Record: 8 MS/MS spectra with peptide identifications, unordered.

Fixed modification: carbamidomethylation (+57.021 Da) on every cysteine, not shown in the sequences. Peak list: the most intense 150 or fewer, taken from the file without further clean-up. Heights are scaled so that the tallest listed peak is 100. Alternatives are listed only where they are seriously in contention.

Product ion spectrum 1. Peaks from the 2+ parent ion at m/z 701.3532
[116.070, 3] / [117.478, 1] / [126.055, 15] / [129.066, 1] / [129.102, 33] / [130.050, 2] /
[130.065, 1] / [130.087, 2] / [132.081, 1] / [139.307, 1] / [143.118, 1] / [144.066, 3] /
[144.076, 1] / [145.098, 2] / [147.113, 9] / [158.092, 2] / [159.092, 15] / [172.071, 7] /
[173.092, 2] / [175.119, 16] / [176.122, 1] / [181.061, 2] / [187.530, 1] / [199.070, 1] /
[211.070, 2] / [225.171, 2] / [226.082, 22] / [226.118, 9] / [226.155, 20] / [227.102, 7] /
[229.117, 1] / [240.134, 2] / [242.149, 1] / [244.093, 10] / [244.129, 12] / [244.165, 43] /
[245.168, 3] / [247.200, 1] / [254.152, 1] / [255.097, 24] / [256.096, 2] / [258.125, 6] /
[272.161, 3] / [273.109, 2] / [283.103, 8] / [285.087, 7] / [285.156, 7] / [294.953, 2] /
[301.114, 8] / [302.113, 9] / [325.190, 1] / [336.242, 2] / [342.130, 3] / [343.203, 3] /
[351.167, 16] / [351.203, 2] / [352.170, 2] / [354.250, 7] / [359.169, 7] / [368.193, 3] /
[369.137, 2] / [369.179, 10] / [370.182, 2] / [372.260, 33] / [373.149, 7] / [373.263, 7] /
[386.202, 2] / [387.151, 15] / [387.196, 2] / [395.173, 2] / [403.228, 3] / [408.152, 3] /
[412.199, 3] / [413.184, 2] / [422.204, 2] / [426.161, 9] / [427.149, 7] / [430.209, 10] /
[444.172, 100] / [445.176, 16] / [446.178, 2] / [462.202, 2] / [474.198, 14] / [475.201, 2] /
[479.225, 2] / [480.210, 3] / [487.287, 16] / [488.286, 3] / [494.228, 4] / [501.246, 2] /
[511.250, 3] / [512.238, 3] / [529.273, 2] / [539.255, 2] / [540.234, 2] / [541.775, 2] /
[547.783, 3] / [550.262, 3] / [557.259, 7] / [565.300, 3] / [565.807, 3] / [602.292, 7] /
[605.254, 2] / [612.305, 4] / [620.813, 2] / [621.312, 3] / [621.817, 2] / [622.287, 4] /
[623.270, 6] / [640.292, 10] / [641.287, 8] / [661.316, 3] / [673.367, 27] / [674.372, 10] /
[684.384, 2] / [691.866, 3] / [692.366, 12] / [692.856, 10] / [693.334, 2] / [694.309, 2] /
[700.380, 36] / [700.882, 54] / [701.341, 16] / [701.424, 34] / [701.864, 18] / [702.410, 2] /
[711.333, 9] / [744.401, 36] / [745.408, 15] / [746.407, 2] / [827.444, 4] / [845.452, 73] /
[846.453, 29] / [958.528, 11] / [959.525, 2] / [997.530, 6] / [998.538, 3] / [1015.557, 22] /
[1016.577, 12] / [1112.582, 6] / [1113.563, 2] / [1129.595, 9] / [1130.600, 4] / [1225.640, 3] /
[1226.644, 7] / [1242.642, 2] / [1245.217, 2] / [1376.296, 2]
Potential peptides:
1. (+42.01)-TENGLTAWDKPK | 0.99
Identified fragments: 444.172 [b_4] | 845.452 [y_7] | 244.165 [y_2] | 744.401 [y_6] | 372.260 [y_3] | 129.102 [y_1-H2O] | 846.453 [y_7 iso1] | 673.367 [y_5] | 255.097 [b_2-H2O] | 226.082 [int(EN-H2O)] | 1015.557 [y_9] | 226.155 [y_2-H2O] | 445.176 [b_4 iso1] | 487.287 [y_4] | 745.408 [y_6 iso1] | 387.151 [b_3] | 159.092 [immonium W] | 474.198 [int(TAWD)] | 244.129 [int(DK)] | 958.528 [y_8] | 244.093 [int(EN)] | 640.292 [b_6-H2O] | 674.372 [y_5 iso1] | 430.209 [int(WDK)] | 147.113 [y_1] | 302.113 [int(WD)] | 711.333 [b_7-H2O] | 1129.595 [y_10] | 426.161 [b_4-H2O] | 283.103 [int(ENG-H2O)] | 301.114 [int(ENG)] | 172.071 [int(NG)] | 373.263 [y_3 iso1] | 285.156 [int(NGL)] | 373.149 [int(AWD)] | 354.250 [y_3-H2O] | 557.259 [b_5] | 427.149 [b_4-NH3] | 359.169 [int(TAW)] | 1112.582 [y_10-NH3] | 258.125 [int(AW)] | 827.444 [y_7-H2O] | 1130.600 [y_10 iso1] | 565.807 [y_10^2 iso1] | 621.312 [y_11-NH3^2] | 245.168 [y_2 iso1] | 144.066 [b_1] | 565.300 [y_10^2] | 488.286 [y_4 iso1] | 116.070 [a_1] | 272.161 [int(GLT)] | 273.109 [b_2] | 145.098 [int(TA-CO)] | 369.137 [b_3-H2O] | 173.092 [int(TA)] | 130.087 [y_1-NH3] | 540.234 [b_5-NH3] | 746.407 [y_6 iso2] | 475.201 [int(TAWD) iso1] | 959.525 [y_8 iso1] | 501.246 [int(AWDK)] | 621.817 [y_11-NH3^2 iso1] | 446.178 [b_4 iso2] | 386.202 [int(NGLT)] | 254.152 [int(GLT-H2O)] | 144.076 [int(NG-CO)]

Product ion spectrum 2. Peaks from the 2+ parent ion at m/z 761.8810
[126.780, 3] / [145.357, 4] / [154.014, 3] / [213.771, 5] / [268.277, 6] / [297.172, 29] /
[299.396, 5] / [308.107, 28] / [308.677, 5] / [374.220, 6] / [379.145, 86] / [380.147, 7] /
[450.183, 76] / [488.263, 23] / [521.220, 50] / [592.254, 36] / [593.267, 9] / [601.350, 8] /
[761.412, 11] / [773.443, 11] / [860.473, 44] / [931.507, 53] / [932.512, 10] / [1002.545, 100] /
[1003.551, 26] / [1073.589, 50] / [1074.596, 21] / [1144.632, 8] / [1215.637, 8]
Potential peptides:
1. FCAAAAASTAINAQR | 0.99
Identified fragments: 1002.545 [y_10] | 379.145 [b_3] | 450.183 [b_4] | 931.507 [y_9] | 1073.589 [y_11] | 521.220 [b_5] | 860.473 [y_8] | 592.254 [b_6] | 308.107 [b_2] | 1003.551 [y_10 iso1] | 488.263 [y_4] | 1074.596 [y_11 iso1] | 773.443 [y_7] | 932.512 [y_9 iso1] | 601.350 [y_5] | 1144.632 [y_12] | 1215.637 [y_13] | 380.147 [b_3 iso1] | 374.220 [y_3]

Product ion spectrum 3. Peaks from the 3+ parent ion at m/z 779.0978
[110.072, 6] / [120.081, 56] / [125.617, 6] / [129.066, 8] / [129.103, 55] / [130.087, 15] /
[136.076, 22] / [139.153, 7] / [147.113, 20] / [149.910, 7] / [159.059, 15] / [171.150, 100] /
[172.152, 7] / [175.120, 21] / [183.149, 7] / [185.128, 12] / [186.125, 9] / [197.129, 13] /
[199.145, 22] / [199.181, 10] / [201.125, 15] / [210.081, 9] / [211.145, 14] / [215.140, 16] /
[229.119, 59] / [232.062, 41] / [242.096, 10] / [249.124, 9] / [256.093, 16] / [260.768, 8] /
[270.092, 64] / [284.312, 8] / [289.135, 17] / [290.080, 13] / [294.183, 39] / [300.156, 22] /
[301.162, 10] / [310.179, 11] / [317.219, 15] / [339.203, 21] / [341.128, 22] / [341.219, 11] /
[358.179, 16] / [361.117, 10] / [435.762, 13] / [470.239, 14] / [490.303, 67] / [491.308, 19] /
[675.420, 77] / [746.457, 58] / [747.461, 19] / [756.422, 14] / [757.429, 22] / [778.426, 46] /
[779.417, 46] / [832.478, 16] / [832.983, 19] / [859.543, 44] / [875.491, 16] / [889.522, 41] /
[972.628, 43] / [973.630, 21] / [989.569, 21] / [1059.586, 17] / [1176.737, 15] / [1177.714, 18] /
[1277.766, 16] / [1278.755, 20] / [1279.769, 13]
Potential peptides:
1. VVCQ(+0.98)ALGSEITGFLLAGKPVFK | 0.90
2. VVCQALGSEITGFLLAGKPVFK with an M+1 precursor | 0.05
Deamidation and a 13C precursor both add about 1 Da.
Identified fragments, taking the likeliest candidate: 171.150 [a_2] | 675.420 [y_6] | 490.303 [y_4] | 746.457 [y_7] | 120.081 [immonium F] | 129.103 [y_1-H2O] | 859.543 [y_8] | 972.628 [y_9] | 294.183 [y_2] | 199.145 [b_2] | 973.630 [y_9 iso1] | 147.113 [y_1] | 832.983 [y_16^2 iso1] | 747.461 [y_7 iso1] | 491.308 [y_4 iso1] | 215.140 [int(IT)] | 832.478 [y_16^2] | 1277.766 [y_12] | 130.087 [y_1-NH3] | 290.080 [int(CQ(+0.98))] | 197.129 [y_3^2] | 185.128 [int(AL)] | 361.117 [int(CQ(+0.98)A)] | 186.125 [int(GK)] | 129.066 [int(AG)] | 172.152 [a_2 iso1]

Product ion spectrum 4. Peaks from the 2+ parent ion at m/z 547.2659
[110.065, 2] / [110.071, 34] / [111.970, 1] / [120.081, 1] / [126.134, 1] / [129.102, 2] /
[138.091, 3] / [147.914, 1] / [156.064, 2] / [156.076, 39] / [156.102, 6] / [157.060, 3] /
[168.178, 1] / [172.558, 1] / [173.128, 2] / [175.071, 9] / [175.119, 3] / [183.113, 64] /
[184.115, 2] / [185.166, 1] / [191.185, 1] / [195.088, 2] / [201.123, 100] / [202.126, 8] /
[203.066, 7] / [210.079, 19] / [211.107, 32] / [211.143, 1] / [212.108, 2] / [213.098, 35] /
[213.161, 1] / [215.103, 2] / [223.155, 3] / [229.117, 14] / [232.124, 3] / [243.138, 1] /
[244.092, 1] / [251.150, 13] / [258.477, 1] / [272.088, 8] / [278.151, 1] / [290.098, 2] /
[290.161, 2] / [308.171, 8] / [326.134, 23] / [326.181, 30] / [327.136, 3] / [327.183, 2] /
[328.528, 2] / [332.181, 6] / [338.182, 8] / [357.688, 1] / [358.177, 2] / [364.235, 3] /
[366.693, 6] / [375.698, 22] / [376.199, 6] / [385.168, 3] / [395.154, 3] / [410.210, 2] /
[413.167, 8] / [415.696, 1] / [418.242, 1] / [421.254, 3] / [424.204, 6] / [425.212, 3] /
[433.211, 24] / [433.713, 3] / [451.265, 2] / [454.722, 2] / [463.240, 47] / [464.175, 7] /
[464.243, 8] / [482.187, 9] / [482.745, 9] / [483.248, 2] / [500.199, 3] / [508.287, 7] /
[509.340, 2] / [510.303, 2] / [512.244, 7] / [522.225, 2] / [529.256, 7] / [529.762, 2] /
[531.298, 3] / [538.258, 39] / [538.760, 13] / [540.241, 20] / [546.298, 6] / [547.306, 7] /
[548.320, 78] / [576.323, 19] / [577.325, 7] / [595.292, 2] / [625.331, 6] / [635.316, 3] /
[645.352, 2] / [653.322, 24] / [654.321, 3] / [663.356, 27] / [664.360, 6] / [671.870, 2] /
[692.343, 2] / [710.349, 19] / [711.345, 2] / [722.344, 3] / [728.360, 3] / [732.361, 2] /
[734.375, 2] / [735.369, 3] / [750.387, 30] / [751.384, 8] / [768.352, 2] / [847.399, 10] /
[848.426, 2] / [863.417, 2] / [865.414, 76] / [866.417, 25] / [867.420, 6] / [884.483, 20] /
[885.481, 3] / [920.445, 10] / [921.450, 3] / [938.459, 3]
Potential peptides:
1. EVN(+0.98)SSLHLGH | 0.99
Identified fragments: 201.123 [a_2] | 865.414 [y_8] | 463.240 [y_4] | 538.258 [precursor-H2O^2] | 156.076 [y_1] | 213.098 [y_2] | 110.071 [immonium H] | 211.107 [b_2-H2O] | 326.181 [y_3] | 750.387 [y_7] | 663.356 [y_6] | 866.417 [y_8 iso1] | 433.211 [y_8^2] | 326.134 [b_3-H2O] | 375.698 [y_7^2] | 576.323 [y_5] | 229.117 [b_2] | 251.150 [int(LH)] | 538.760 [precursor-H2O^2 iso1] | 847.399 [y_8-H2O] | 920.445 [b_9-H2O] | 482.745 [y_9^2] | 175.071 [int(SS)] | 413.167 [b_4-H2O] | 308.171 [y_3-H2O] | 272.088 [int(N(+0.98)SS-H2O)] | 338.182 [int(SLH)] | 464.243 [y_4 iso1] | 202.126 [a_2 iso1] | 751.384 [y_7 iso1] | 577.325 [y_5 iso1] | 203.066 [int(N(+0.98)S)] | 376.199 [y_7^2 iso1] | 867.420 [y_8 iso2] | 664.360 [y_6 iso1] | 332.181 [y_6^2] | 424.204 [y_8-H2O^2] | 366.693 [y_7-H2O^2] | 938.459 [b_9] | 500.199 [b_5-H2O] | 425.212 [int(SSLH)] | 157.060 [int(SS-H2O)] | 364.235 [int(LHL)] | 433.713 [y_8^2 iso1] | 921.450 [b_9-H2O iso1] | 223.155 [int(LH-CO)] | 327.136 [b_3-H2O iso1] | 421.254 [int(LHLG)] | 451.265 [int(SLHL)] | 327.183 [y_3 iso1] | 863.417 [b_8-H2O] | 215.103 [int(VN(+0.98))] | 768.352 [b_7] | 483.248 [y_9^2 iso1] | 195.088 [y_2-H2O] | 290.098 [int(N(+0.98)SS)]

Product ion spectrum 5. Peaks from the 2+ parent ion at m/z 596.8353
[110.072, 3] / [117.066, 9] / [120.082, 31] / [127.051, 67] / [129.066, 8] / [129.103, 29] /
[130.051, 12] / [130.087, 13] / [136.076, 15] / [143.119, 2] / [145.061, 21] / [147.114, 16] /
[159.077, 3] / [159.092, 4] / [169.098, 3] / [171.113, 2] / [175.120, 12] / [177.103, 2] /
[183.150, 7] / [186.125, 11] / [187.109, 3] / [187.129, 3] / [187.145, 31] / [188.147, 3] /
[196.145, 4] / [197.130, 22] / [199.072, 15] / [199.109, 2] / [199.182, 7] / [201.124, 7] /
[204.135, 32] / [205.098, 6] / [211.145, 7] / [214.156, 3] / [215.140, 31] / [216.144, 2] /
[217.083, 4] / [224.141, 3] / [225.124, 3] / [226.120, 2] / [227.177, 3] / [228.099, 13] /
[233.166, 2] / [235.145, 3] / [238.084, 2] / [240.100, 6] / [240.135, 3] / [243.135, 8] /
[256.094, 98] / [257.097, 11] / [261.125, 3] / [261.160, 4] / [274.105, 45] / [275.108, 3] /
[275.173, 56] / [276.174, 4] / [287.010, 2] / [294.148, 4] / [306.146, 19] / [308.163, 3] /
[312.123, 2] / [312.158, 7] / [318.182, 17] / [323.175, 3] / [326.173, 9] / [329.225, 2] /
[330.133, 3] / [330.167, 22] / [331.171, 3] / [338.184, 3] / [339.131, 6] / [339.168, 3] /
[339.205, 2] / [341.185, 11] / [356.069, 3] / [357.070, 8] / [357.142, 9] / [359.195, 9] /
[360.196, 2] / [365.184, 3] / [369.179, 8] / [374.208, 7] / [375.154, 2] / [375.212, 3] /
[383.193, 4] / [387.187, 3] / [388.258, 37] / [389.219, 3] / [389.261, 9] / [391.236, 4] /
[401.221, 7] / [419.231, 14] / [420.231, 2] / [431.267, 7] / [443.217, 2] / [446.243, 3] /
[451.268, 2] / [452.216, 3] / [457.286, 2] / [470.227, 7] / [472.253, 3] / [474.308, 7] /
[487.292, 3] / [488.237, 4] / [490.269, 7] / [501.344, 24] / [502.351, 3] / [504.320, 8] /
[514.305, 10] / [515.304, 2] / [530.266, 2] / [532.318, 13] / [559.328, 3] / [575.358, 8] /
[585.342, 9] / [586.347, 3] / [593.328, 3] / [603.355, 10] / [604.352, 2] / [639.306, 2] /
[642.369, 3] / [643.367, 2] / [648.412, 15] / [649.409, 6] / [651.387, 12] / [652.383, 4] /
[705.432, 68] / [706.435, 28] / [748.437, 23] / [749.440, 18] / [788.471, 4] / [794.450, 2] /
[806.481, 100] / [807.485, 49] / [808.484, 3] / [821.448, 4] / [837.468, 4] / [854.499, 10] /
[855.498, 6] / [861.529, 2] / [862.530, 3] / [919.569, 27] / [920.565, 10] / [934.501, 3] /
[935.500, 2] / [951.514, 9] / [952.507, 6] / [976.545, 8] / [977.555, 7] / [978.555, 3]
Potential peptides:
1. GSEITGFLLAGK | 0.99
Identified fragments: 806.481 [y_8] | 256.094 [b_3-H2O] | 705.432 [y_7] | 127.051 [b_2-H2O] | 275.173 [y_3] | 807.485 [y_8 iso1] | 274.105 [b_3] | 388.258 [y_4] | 204.135 [y_2] | 215.140 [int(IT)] | 120.082 [immonium F] | 187.145 [int(IT-CO)] | 129.103 [y_1-H2O] | 706.435 [y_7 iso1] | 919.569 [y_9] | 501.344 [y_5] | 330.167 [int(SEI)] | 197.130 [int(IT-H2O)] | 145.061 [b_2] | 306.146 [int(TGF)] | 318.182 [int(GFL)] | 147.114 [y_1] | 199.072 [int(SE-H2O)] | 648.412 [y_6] | 419.231 [int(ITGF)] | 130.087 [y_1-NH3] | 257.097 [b_3-H2O iso1] | 186.125 [y_2-H2O] | 920.565 [y_9 iso1] | 359.195 [a_4] | 389.261 [y_4 iso1] | 117.066 [a_2] | 129.066 [int(AG)] | 243.135 [int(EI)] | 369.179 [b_4-H2O] | 470.227 [b_5-H2O] | 199.182 [int(LL-CO)] | 312.158 [int(SEI-H2O)] | 431.267 [int(GFLL)] | 205.098 [int(GF)] | 788.471 [y_8-H2O] | 276.174 [y_3 iso1] | 488.237 [b_5] | 261.160 [int(FL)] | 217.083 [int(SE)] | 331.171 [int(SEI) iso1] | 225.124 [int(EI-H2O)] | 187.109 [y_2-NH3] | 808.484 [y_8 iso2] | 227.177 [int(LL)] | 159.077 [int(TG)] | 188.147 [int(IT-CO) iso1] | 502.351 [y_5 iso1] | 275.108 [b_3 iso1] | 187.129 [y_2-H2O iso1] | 387.187 [b_4] | 233.166 [int(FL-CO)] | 216.144 [int(IT) iso1] | 177.103 [int(GF-CO)] | 420.231 [int(ITGF) iso1] | 360.196 [a_4 iso1]

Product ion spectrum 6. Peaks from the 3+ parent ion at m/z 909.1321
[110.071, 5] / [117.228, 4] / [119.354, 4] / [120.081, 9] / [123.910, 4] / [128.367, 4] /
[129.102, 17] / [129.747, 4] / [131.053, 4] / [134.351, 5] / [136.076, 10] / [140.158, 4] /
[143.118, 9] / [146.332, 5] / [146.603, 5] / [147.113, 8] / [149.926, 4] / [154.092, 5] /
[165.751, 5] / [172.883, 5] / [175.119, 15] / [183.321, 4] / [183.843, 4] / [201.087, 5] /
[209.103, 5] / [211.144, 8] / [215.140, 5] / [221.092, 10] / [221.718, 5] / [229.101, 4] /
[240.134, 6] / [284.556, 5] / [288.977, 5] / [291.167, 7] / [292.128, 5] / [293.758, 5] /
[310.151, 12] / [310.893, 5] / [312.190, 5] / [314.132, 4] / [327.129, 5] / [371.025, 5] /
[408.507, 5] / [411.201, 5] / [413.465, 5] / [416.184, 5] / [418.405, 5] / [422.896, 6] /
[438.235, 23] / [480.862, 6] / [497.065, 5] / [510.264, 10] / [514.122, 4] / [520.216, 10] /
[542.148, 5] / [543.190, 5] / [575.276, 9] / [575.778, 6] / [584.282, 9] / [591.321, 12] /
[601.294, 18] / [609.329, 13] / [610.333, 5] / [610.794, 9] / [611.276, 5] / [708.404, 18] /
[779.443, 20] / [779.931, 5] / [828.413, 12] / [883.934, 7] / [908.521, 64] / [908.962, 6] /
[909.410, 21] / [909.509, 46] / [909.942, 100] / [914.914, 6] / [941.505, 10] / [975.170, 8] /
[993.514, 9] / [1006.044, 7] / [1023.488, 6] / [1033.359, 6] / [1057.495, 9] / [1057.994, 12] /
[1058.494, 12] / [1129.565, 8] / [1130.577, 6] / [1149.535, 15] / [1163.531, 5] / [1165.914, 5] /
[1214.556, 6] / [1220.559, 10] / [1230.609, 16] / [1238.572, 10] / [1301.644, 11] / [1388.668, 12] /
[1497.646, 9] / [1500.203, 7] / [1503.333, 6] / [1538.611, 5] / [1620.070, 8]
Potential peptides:
1. TAHLSVVAEDGSAVSATSTINLYFGSK | 0.90
Identified fragments: 438.235 [y_4] | 779.443 [b_8] | 708.404 [b_7] | 601.294 [y_5] | 129.102 [y_1-H2O] | 1230.609 [y_11] | 1149.535 [b_12-H2O] | 609.329 [b_6] | 591.321 [b_6-H2O] | 828.413 [y_7] | 310.151 [b_3] | 941.505 [y_8] | 136.076 [immonium Y] | 510.264 [b_5] | 120.081 [immonium F] | 610.794 [b_13-H2O^2] | 584.282 [b_12^2] | 575.276 [b_12-H2O^2] | 1129.565 [y_10] | 147.113 [y_1] | 883.934 [b_19-H2O^2] | 291.167 [y_3] | 575.778 [b_12-H2O^2 iso1] | 1023.488 [b_10] | 1130.577 [y_10 iso1] | 610.333 [b_6 iso1] | 292.128 [int(FGS)] | 110.071 [immonium H]

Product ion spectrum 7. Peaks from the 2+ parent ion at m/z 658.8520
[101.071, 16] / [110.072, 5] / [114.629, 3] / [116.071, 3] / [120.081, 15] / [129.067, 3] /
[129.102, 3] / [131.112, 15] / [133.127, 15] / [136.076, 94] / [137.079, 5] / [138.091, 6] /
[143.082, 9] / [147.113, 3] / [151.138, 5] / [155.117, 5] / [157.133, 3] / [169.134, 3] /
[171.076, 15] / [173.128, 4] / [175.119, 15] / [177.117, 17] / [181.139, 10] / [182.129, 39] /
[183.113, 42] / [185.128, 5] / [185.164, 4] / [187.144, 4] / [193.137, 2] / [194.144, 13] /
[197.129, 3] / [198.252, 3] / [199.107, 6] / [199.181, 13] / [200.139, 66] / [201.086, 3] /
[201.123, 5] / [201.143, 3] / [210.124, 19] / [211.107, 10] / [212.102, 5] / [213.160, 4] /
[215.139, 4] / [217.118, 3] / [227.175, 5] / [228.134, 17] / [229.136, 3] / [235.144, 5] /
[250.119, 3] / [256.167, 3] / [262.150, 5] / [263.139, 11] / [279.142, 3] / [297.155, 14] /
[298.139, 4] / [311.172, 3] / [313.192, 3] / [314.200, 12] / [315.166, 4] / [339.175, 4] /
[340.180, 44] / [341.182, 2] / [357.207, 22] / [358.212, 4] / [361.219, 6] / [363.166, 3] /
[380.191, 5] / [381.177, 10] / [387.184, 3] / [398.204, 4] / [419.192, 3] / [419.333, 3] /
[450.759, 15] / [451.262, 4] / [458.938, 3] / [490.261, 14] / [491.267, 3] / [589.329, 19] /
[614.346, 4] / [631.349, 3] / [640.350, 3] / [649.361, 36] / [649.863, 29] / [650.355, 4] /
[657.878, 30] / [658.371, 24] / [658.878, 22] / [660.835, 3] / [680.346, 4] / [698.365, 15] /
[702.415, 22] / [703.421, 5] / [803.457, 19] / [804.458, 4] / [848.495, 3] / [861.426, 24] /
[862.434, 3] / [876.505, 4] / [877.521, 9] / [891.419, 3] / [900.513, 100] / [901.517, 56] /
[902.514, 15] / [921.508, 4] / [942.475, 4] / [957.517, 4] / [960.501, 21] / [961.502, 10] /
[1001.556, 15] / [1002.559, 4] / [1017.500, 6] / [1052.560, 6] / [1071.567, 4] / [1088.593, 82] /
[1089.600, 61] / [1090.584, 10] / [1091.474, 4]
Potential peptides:
1. QVSTPTLVEVSR with an M+1 precursor | 0.90
Identified fragments: 900.513 [y_8] | 1088.593 [y_10] | 200.139 [a_2] | 1089.600 [y_10 iso1] | 901.517 [y_8 iso1] | 649.361 [precursor-H2O^2] | 649.863 [precursor-H2O^2 iso1] | 702.415 [y_6] | 803.457 [y_7] | 589.329 [y_5] | 210.124 [b_2-H2O] | 228.134 [b_2] | 101.071 [a_1] | 1001.556 [y_9] | 175.119 [y_1] | 902.514 [y_8 iso2] | 450.759 [y_8^2] | 490.261 [y_4] | 297.155 [b_3-H2O] | 211.107 [b_2-NH3] | 361.219 [y_3] | 199.107 [int(TP)] | 703.421 [y_6 iso1] | 262.150 [y_2] | 1002.559 [y_9 iso1] | 451.262 [y_8^2 iso1] | 298.139 [b_3-NH3] | 315.166 [b_3] | 1071.567 [y_10-NH3] | 187.144 [int(TL-CO)] | 398.204 [b_4-H2O] | 185.164 [int(LV-CO)] | 804.458 [y_7 iso1] | 215.139 [int(TL)] | 213.160 [int(LV)] | 201.143 [a_2 iso1] | 491.267 [y_4 iso1] | 197.129 [int(TL-H2O)] | 229.136 [b_2 iso1] | 387.184 [int(STPT)]

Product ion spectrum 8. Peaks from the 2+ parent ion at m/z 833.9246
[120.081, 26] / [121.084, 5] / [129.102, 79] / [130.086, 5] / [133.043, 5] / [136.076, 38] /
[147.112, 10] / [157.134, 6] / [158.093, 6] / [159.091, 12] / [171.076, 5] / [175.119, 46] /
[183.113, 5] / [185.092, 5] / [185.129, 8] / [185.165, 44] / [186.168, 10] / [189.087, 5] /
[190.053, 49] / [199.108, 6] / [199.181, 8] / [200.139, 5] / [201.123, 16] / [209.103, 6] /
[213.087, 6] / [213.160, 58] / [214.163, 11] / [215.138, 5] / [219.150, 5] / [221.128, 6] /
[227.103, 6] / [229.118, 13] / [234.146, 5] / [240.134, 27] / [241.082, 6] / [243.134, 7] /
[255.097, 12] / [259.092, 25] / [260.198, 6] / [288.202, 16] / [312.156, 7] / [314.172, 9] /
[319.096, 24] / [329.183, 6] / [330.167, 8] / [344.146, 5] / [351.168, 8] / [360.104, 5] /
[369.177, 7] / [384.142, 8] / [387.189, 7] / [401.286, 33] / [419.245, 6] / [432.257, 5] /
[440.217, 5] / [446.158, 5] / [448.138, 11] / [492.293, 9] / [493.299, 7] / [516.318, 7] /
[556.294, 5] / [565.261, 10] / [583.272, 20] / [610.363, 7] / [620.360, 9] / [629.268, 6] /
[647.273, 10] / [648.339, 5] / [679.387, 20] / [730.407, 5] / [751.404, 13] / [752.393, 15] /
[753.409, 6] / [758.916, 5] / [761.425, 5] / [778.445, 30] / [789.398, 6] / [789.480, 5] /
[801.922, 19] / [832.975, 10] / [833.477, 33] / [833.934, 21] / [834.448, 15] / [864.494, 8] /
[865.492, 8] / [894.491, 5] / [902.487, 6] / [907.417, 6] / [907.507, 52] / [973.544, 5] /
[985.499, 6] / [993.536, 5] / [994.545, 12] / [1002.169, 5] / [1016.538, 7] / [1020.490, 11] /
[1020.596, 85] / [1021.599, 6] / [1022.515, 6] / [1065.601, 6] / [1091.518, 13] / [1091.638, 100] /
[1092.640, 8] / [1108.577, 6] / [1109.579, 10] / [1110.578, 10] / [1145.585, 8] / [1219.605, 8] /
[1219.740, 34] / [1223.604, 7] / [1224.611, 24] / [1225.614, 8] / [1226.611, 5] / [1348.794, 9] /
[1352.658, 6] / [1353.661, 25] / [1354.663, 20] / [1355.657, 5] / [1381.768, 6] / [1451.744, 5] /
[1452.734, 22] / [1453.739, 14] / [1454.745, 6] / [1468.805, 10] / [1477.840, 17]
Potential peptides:
1. (+42.01)-M(+15.99)EEKALEVYDLIR | 0.99
Identified fragments: 190.053 [b_1] | 175.119 [y_1] | 136.076 [immonium Y] | 401.286 [y_3] | 778.445 [y_6] | 319.096 [b_2] | 583.272 [b_5-CH4SO] | 801.922 [precursor-CH4SO^2] | 288.202 [y_2] | 255.097 [b_2-CH4SO] | 448.138 [b_3] | 647.273 [b_5] | 314.172 [int(ALE)] | 384.142 [b_3-CH4SO] | 369.177 [int(EEK-H2O)] | 516.318 [y_4] | 387.189 [int(EEK)] | 329.183 [int(EKA)] | 158.093 [y_1-NH3] | 761.425 [y_6-NH3]

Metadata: Derived from Homo sapiens. Fragmented using HCD.